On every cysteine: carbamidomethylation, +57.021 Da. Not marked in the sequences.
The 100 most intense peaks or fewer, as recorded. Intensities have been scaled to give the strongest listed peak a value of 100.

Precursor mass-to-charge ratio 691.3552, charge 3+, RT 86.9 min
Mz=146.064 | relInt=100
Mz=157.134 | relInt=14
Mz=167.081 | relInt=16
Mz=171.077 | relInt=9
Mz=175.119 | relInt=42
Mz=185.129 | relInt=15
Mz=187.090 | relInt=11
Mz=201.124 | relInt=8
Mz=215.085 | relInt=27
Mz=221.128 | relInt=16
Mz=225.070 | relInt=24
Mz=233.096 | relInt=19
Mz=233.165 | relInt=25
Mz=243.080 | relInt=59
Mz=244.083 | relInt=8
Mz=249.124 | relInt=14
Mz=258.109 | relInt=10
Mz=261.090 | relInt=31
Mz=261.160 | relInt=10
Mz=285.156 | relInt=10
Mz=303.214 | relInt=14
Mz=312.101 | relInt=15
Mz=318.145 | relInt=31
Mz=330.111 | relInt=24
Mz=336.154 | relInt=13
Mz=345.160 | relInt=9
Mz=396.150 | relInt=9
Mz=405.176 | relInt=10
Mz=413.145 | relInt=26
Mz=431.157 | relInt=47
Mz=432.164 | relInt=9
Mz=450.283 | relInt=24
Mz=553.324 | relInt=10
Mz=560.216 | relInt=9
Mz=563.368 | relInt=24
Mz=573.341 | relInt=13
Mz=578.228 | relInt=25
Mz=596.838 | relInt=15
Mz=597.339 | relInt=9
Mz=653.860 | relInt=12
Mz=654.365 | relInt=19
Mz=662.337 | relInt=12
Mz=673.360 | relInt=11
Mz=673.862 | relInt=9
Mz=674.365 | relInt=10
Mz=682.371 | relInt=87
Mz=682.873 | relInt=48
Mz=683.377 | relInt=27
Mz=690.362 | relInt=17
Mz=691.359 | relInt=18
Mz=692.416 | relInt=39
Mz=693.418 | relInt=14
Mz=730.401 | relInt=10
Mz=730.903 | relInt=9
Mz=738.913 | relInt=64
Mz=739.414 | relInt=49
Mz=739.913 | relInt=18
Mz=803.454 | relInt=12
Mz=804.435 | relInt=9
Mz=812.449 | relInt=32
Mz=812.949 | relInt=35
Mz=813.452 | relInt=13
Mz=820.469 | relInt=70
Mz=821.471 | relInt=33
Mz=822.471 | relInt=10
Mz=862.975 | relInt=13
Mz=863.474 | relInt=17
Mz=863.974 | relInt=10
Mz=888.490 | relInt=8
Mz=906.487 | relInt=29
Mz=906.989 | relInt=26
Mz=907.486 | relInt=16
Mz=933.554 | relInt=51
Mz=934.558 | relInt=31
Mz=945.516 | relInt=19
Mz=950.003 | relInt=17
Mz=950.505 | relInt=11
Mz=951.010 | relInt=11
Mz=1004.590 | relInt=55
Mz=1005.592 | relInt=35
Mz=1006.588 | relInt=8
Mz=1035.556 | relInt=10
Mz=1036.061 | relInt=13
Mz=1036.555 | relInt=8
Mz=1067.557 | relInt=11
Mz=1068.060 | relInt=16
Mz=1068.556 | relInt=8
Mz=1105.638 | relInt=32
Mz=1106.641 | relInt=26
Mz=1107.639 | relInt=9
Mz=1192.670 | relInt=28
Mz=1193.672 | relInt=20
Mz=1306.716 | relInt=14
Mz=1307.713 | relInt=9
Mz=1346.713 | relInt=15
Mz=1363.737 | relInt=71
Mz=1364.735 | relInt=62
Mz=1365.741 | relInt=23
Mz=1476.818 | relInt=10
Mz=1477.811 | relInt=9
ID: [Acetyl]-MSSTFIGNSTAIQELFKR
Assignment confidence: strong, 85%
Chemical formula: C91H146N24O29S
Share of listed intensity explained: 83%
Bonds covered: 16 of 17
Order not shown by the fragments: Q13-E14
Marked peaks: 146.064 (a1); 157.134 (int(AI-CO)); 175.119 (y1); 185.129 (int(AI)); 221.128 (int(TF-CO)); 233.096 (a2); 233.165 (int(FI-CO)); 243.080 (b2-H2O); 244.083 (b2-H2O isotope); 249.124 (int(TF)); 258.109 (int(QE)); 261.090 (b2); 261.160 (int(FI)); 285.156 (int(IGN)); 303.214 (y2); 318.145 (int(STF-H2O)); 330.111 (b3-H2O); 336.154 (int(STF)); 431.157 (b4-H2O); 432.164 (b4-H2O isotope); 450.283 (y3); 553.324 (y9^2); 563.368 (y4); 578.228 (b5-H2O); 596.838 (y10^2); 597.339 (y10^2 isotope); 653.860 (y11^2); 654.365 (y11^2 isotope); 673.360 (y12-H2O^2); 673.862 (y12-H2O^2 isotope); 674.365 (y12-H2O^2 2nd isotope); 682.371 (y12^2); 682.873 (y12^2 isotope); 683.377 (y12^2 2nd isotope); 691.359 (prec^3); 730.401 (y13-NH3^2); 730.903 (y13-NH3^2 isotope); 738.913 (y13^2); 739.414 (y13^2 isotope); 739.913 (y13^2 2nd isotope); 812.449 (y14^2); 812.949 (y14^2 isotope); 813.452 (y14^2 2nd isotope); 820.469 (y6); 821.471 (y6 isotope); 822.471 (y6 2nd isotope); 862.975 (y15^2); 863.474 (y15^2 isotope); 863.974 (y15^2 2nd isotope); 906.487 (y16^2); 906.989 (y16^2 isotope); 907.486 (y16^2 2nd isotope); 933.554 (y7); 934.558 (y7 isotope); 950.003 (y17^2); 950.505 (y17^2 isotope); 951.010 (y17^2 2nd isotope); 1004.590 (y8); 1005.592 (y8 isotope); 1006.588 (y8 2nd isotope); 1105.638 (y9); 1106.641 (y9 isotope); 1107.639 (y9 2nd isotope); 1192.670 (y10); 1193.672 (y10 isotope); 1306.716 (y11); 1307.713 (y11 isotope); 1346.713 (y12-NH3); 1363.737 (y12); 1364.735 (y12 isotope); 1365.741 (y12 2nd isotope); 1476.818 (y13); 1477.811 (y13 isotope)

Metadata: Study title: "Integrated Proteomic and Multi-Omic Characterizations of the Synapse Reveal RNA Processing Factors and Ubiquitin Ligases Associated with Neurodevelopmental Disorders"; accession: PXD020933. Species listed for the study: Homo sapiens and Mus musculus. Sample details: strain: hiPSC-derived induced neurons; material: induced neurons; time: 3 weeks; extract: postsynaptic density fraction. Peptides were generated by digestion with trypsin. Tandem mass spectra were obtained on Q Exactive by means of HCD fragmentation.